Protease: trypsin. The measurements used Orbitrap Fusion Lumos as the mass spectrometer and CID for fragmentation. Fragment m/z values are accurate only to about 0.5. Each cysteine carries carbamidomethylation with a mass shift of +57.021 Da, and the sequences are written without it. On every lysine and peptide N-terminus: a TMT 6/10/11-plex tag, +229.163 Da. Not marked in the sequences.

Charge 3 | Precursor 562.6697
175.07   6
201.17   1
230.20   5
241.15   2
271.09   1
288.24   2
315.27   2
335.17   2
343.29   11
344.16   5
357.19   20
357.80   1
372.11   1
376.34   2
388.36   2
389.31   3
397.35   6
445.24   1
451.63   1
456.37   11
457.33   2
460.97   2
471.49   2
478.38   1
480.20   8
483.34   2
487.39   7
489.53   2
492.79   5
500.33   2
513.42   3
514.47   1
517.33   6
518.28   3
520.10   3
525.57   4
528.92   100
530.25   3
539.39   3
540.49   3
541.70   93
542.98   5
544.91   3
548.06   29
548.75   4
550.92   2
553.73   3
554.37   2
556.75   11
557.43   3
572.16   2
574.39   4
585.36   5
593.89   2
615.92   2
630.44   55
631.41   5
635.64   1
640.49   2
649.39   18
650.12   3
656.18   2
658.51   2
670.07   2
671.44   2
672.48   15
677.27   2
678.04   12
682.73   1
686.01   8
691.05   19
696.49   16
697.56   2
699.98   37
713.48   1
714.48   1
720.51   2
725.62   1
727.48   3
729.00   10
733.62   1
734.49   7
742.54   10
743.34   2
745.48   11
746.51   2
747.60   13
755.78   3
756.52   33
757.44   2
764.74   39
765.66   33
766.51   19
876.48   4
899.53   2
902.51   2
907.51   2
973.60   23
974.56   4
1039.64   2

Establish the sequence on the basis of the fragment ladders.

The 3+ precursor ion, m/z 562.6697, has neutral mass 1684.987 Da.

The y-ion series, read from the C-terminus, with a start of 19.018 (water plus a proton):
y1 175.07: +156.05 = R
y3 389.31: +214.24 = a gap (could be D + V, or L/I + T, in either order)
y4 517.33: +128.02 = Q
y5 630.44: +113.11 = L/I
y6 745.48: +115.04 = D
y7 876.48: +131.00 = M
y8 973.60: +97.12 = P
Mass difference, last y ion to MH+: 712.39 = a gap that this step does not resolve

Series: b; read from: N-terminus; start: a proton (1.007):
b1 343.29: +342.28 = L/I with the terminal +229.16
b2 456.37: +113.08 = L/I
b3 557.43: +101.06 = T

Given the precursor mass, the b ion at 557.43 and the y ion at 973.60 break bonds that are 155.97 apart: R

That gives LLTRPMDLQ<gap 214.24>R; these steps do not settle the rest. Any L could be I.

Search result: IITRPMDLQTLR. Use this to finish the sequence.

214.24: TL, 214.132 by calculation
Its calculated mass is 1684.986 Da, and the precursor gives 1684.987.

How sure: near certain
Fragment matches:
- 528.92: b(7)(2+)
- 630.44: y(5)
- 699.98: b(10)(2+)
- 756.52: b(11)(2+)
- 973.60: y(8)
- 357.19: b(4)(2+)
- 691.05: b(10)-18(2+)
- 649.39: b(9)(2+)
- 696.49: b(4)-17
- 672.48: y(11)(2+)
- 747.60: b(11)-18(2+)
- 456.37: b(2)
- 343.29: b(1)
- 745.48: y(6)
- 487.39: y(8)(2+)
- 517.33: y(4)
- 175.07: y(1)
- 585.36: b(8)(2+)
- 631.41: y(5)+i
- 974.56: y(8)+i
- 876.48: y(7)
- 557.43: b(3)
- 389.31: y(3)
- 518.28: y(4)+i
- 727.48: y(6)-18
- 539.39: b(3)-18
- 471.49: b(6)(2+)
- 457.33: b(2)+i
- 315.27: a(1)
- 615.92: y(10)(2+)
- 697.56: b(4)-17+i
- 746.51: y(6)+i